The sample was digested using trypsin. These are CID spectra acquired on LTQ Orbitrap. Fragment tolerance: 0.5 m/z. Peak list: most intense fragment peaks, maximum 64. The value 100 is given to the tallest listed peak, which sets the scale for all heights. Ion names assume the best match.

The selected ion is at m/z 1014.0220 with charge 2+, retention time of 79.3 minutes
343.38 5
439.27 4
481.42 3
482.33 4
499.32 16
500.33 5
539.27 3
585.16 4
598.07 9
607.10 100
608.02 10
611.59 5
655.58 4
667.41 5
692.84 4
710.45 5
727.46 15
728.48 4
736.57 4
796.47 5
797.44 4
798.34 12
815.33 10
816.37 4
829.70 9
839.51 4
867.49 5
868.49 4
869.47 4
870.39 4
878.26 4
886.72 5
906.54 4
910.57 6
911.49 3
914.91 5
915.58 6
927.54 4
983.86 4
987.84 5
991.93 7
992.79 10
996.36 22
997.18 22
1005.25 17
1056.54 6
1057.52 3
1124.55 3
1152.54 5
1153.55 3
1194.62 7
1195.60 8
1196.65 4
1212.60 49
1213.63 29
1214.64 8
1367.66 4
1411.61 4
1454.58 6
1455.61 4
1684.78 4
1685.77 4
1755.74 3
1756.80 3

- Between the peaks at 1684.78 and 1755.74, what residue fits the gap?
  The difference is 70.96, which corresponds to alanine (A), residue mass 71.04.

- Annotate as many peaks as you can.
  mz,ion
343.38,y3 +APR
499.32,y4 +R
727.46,y6 +VE
927.54,y8 +AE
1212.60,y11 +ATL
607.10,y11 2+
692.84,y13 2+ +GD
736.57,y14 2+ +S
829.70,y15 2+ +W
914.91,y17 2+ +GN
815.33,b8
1684.78,b16
1755.74,b17 +A
481.42,y4-H2O
482.33,y4-NH3
710.45,y6-NH3
839.51,y7-NH3
910.57,y8-NH3
1124.55,y10-NH3
1194.62,y11-H2O
1195.60,y11-NH3
598.07,y11-H2O 2+
1367.66,y13-NH3
539.27,b5-NH3
798.34,b8-NH3
1005.25,parent-H2O 2+
500.33,y4 isotope
728.48,y6 isotope
816.37,b8 isotope
911.49,y8-NH3 isotope
1196.65,y11-NH3 isotope
1213.63,y11 isotope
1685.77,b16 isotope
1756.80,b17 isotope

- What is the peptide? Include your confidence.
  VVGNWSGDATLAEVERAPR
Estimated confidence: 0.99

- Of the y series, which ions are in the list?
  y3, y4, y6, y8, y11, y13, y14, y15 and y17.